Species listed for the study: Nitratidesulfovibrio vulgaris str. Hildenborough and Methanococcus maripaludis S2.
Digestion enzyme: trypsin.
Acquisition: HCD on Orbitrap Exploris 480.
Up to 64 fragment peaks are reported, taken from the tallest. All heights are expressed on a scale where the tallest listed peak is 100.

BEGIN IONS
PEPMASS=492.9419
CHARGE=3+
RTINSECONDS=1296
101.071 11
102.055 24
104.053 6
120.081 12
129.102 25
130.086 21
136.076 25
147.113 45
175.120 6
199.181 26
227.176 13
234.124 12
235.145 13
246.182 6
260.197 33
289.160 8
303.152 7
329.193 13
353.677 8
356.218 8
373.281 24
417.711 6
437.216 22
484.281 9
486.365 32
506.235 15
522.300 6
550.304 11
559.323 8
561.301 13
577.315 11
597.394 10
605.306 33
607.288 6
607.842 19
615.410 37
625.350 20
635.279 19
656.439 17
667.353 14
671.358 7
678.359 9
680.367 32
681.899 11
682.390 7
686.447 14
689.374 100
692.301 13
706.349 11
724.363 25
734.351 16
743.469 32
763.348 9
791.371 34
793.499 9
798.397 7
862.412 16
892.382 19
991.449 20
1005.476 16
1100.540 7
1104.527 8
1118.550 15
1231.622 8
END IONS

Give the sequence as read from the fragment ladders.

The precursor appears at m/z 492.9419 with charge 3+; its neutral mass is 1475.804 Da.

Beginning at water plus a proton (19.018), read the y ions from the C-terminus:
y1 147.113: +128.095 = K
y2 260.197: +113.084 = L/I
y3 373.281: +113.084 = L/I
y4 486.365: +113.084 = L/I
y5 615.410: +129.045 = E
y6 686.447: +71.037 = A
y7 743.469: +57.022 = G
Step from the final y ion to the whole peptide (MH+): 733.34 = a gap (residues unknown)

Series: b; read from: N-terminus; start: a proton (1.007):
b? 605.306: +604.299 = a gap (residues unknown)
b? 734.351: +129.045 = E
b? 791.371: +57.020 = G
b? 862.412: +71.041 = A
b? 991.449: +129.037 = E
b? 1104.527: +113.078 = L/I
Beyond the last b ion, up to the whole peptide (MH+, less water): 354.27 = a gap (residues unknown)

That gives [604.299]EGAELLLK; these steps do not settle the rest. L is written for L/I.

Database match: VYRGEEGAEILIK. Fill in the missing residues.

The gap of 604.299 is VYRGE, calculated 604.297.
The whole peptide comes to 1475.798 Da, against 1475.804 measured.

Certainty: firm
Interpreted peaks: 102.055 E immonium | 129.102 y1-H2O | 130.086 y1-NH3 | 136.076 Y immonium | 147.113 y1 | 199.181 int(IL-CO) | 227.176 int(IL) | 235.145 a2 | 260.197 y2 | 356.218 int(EIL) | 373.281 y3 | 486.365 y4 | 506.235 int(YRGE) | 577.315 a5 | 597.394 y5-H2O | 605.306 b5 | 607.842 y11²⁺ | 615.410 y5 | 680.367 y12-H2O²⁺ | 686.447 y6 | 689.374 y12²⁺ | 706.349 a6 | 734.351 b6 | 743.469 y7 | 791.371 b7 | 862.412 b8 | 991.449 b9 | 1104.527 b10